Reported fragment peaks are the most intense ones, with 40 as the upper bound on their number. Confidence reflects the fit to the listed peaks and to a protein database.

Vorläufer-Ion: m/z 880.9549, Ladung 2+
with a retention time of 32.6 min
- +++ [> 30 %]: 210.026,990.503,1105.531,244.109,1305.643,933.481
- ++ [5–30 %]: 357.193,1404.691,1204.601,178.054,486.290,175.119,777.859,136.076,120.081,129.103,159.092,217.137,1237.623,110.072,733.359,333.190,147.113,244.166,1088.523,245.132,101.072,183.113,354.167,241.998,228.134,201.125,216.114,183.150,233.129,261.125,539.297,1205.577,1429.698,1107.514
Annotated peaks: 120.081 is F immonium | 159.092 is W immonium | 175.119 is y1 | 183.113 is internal VT-H2O | 201.125 is internal VT | 216.114 is a2 | 244.109 is b2 | 357.193 is b3 | 539.297 is b5-H2O | 933.481 is y8 | 990.503 is y9 | 1105.531 is y10 | 1204.601 is y11 | 1305.643 is y12
Putative peptide: GWIVTVDGPSNEFIAR
Chance of being right: 99%
Also possible: n/a
Modifications: none; Formula: C80H121N21O24; Monoisotopic mass: 1759.8893 Da; Error: +3.4 ppm; Bonds covered: 8 of 15; From protein: Transmembrane emp24 protein transport domain containing 9 isoform 3, putative (ACA1_264390, L8H484); Protein positions: 74-89; Stretches of unproven order: G1-W2, P9-A15

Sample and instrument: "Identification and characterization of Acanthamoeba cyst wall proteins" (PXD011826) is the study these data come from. The sample is from Acanthamoeba castellanii str. Neff. Proteomic identification of cyst wall proteins of Acanthamoeba castellanii from purified mature cyst walls. Biological replicates were digested in solution or in gel with trypsin or chymotrypsin and analysed by LC-MS/MS to identify lectin families. Recorded for this sample: strain: Neff; material: purified mature cyst walls. The protease used was trypsin.